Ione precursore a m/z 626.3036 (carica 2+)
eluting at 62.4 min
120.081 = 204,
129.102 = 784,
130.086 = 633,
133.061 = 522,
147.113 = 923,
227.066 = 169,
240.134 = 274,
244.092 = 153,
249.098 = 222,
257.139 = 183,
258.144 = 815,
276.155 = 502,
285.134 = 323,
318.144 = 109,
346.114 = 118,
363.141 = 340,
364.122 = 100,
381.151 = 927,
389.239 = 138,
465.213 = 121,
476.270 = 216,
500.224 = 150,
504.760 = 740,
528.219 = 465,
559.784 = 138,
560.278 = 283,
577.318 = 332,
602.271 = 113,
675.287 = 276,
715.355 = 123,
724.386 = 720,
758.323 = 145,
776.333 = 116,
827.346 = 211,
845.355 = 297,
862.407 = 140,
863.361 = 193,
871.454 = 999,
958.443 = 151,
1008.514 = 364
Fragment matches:
y1: 147.11
y2: 276.16
y3: 389.24
y4: 476.27
y5: 577.32
y6: 724.39
y7: 871.45
y8: 1008.51
y8(2+): 504.76
b2: 244.09
b3: 381.15
b4: 528.22
b5: 675.29
b6: 776.33
b7: 863.36
y1-H2O: 129.10
y1-NH3: 130.09
y2-H2O: 258.14
y9-H2O(2+): 559.78
y9-NH3(2+): 560.28
b2-NH3: 227.07
b3-H2O: 363.14
b3-NH3: 364.12
b6-H2O: 758.32
b7-H2O: 845.36
b8-H2O: 958.44
a4: 500.22
int(HF-CO): 257.14
int(HF): 285.13
imm(F): 120.08
Proposed sequence: DQHFFTSIEK
Chance of being right: 99%
Mods: none | Formula: C57H82N14O18 | Calculated mass: 1250.5932 Da | Precursor error: -0.4 ppm | Bonds covered: 8 of 9 | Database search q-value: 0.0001 | Source protein: NAD-dependent epimerase/dehydratase domain-containing protein (AXG93_3822s1230, A0A176WJZ0) | Protein positions: 357-366 | Neutral mass: 1250.593 Da | Residues the ladder does not order: D1-Q2

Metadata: Organism(s): Marchantia polymorpha. Proteolysis was carried out with trypsin. Acquisition details: instrument Orbitrap Exploris 480, fragmentation HCD.